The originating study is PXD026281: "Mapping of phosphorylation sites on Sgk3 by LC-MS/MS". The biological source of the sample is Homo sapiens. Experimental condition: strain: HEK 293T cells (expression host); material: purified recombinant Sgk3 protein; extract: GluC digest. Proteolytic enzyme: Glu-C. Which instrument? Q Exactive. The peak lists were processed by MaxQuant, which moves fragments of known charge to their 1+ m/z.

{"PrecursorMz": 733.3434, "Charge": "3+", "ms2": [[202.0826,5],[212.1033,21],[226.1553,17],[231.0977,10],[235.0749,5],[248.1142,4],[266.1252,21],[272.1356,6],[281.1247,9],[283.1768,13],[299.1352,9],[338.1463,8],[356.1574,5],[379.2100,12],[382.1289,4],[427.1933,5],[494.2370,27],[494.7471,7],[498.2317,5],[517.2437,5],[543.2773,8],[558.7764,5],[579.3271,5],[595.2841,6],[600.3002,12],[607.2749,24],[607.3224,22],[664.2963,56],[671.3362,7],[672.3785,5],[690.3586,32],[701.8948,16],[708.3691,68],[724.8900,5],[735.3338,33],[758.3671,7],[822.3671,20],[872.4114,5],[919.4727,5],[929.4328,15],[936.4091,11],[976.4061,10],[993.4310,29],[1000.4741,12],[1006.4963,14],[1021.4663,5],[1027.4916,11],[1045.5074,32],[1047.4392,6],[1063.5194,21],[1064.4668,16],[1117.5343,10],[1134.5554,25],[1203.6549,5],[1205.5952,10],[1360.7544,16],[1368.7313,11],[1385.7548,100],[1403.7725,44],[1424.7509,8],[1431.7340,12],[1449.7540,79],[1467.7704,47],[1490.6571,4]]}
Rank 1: GAHLDITPNSGAAGNSAGPKSM(+15.99)E
Conf.: confident
Also possible: nothing close
Modifications: oxidation on M22; Molecular formula: C89H144N28O35S; Mass error: +0.6 ppm; Explained intensity: 64%; Backbone bonds with an ion: 16 of 22; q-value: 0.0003; Species: Homo sapiens; Measured neutral mass: 2197.008 Da
Ions assigned: int. NS 202.0826; int. PN 212.1033; int. PK 226.1553; y2-CH4SO 231.0977; int. SM(+15.99) 235.0749; b3-H2O 248.1142; b3 266.1252; int. PNS-H2O 281.1247; int. GPK 283.1768; int. PNS 299.1352; int. PNSG 356.1574; b4 379.2100; y3 382.1289; int. PNSGA 427.1933; b5 494.2370; b10-H2O^2 494.7471; int. PNSGAA 498.2317; y5-CH4SO 543.2773; b12-H2O^2 558.7764; a6 579.3271; y6-CH4SO 600.3002; y5 607.2749; b6 607.3224; y6 664.2963; y7-CH4SO 671.3362; b7-H2O 690.3586; b7 708.3691; y7 735.3338; y8-CH4SO 758.3671; y8 822.3671; y9-CH4SO 872.4114; b9 919.4727; y10-CH4SO 929.4328; y9 936.4091; y10-NH3 976.4061; y10 993.4310; y11-CH4SO 1000.4741; b10 1006.4963; b11-H2O 1045.5074; y11-NH3 1047.4392; b11 1063.5194; y11 1064.4668; b12-NH3 1117.5343; b12 1134.5554; b13 1205.5952; y16 1490.6571